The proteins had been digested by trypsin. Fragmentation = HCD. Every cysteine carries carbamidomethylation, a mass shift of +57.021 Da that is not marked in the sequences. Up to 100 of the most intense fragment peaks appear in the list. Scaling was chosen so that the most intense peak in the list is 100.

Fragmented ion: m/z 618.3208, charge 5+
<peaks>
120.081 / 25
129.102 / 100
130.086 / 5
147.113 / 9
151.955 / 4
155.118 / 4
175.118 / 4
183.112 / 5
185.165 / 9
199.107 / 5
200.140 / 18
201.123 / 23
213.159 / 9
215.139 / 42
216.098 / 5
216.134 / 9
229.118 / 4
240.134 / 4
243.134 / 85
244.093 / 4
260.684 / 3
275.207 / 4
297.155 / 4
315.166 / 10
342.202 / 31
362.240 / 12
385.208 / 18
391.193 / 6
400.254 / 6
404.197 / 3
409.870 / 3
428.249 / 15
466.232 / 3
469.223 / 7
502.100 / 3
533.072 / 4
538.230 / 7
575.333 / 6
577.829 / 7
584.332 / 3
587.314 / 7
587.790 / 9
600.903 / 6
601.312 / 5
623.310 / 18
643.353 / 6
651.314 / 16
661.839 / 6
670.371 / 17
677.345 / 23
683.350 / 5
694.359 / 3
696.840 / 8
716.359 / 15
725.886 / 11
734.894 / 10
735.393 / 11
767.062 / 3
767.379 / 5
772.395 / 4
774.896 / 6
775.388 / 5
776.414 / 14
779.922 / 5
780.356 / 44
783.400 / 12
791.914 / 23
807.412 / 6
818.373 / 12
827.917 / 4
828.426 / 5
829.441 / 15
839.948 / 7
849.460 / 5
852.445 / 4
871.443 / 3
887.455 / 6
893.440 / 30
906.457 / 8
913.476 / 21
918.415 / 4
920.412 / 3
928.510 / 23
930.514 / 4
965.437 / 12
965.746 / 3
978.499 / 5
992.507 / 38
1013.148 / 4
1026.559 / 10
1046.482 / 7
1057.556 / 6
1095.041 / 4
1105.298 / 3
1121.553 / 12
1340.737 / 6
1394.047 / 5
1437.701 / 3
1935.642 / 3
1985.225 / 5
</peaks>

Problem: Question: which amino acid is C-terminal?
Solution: K (lysine).

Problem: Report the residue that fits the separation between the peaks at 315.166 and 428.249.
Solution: Difference 113.083, in line with leucine or isoleucine (L/I) (residue mass 113.084).

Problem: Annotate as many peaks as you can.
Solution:
147.11	y1
275.21	y2
362.24	y3
677.35	y6
776.41	y7
913.48	y8
1026.56	y9
577.83	y10^2
670.37	y12^2
734.89	y13^2
791.91	y14^2
772.40	y20^3
887.46	y23^3
200.14	b2
315.17	b3
428.25	b4
623.31	b11^2
696.84	b12^2
129.10	y1-H2O
130.09	y1-NH3
725.89	y13-H2O^2
783.40	y14-NH3^2
839.95	y15-NH3^2
183.11	b2-NH3
297.16	b3-H2O
400.25	a4
120.08	F immonium
735.39	y13^2+i

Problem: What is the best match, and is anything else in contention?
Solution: AKDLPTFKDNDFLNEGQKLHVGEESKK (prob. 0.99)